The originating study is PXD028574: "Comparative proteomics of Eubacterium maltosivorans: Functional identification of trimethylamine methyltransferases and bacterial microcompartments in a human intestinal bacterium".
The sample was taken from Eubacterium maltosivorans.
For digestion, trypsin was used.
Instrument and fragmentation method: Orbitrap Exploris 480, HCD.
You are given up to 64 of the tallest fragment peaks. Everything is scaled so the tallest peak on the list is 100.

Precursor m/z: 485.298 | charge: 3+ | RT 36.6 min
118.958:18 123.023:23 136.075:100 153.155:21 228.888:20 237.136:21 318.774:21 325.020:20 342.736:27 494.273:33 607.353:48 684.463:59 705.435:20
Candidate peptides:
- HVISGLYPLTLLK (90%)
Modified residues: none; Formula: C70H116N16O17; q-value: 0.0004; Protein: Uroporphyrinogen decarboxylase (CPZ25_002775, A0A4P9C6Q8); Protein's organism: Eubacterium maltosivorans; Measured neutral mass: 1452.872 Da; Residues whose order the peaks leave open: H1-V2, I3-G5, P8-K13
Matched peaks: 136.075: Y immonium, 237.136: b2, 342.736: y6^2, 494.273: b5, 607.353: b6, 684.463: y6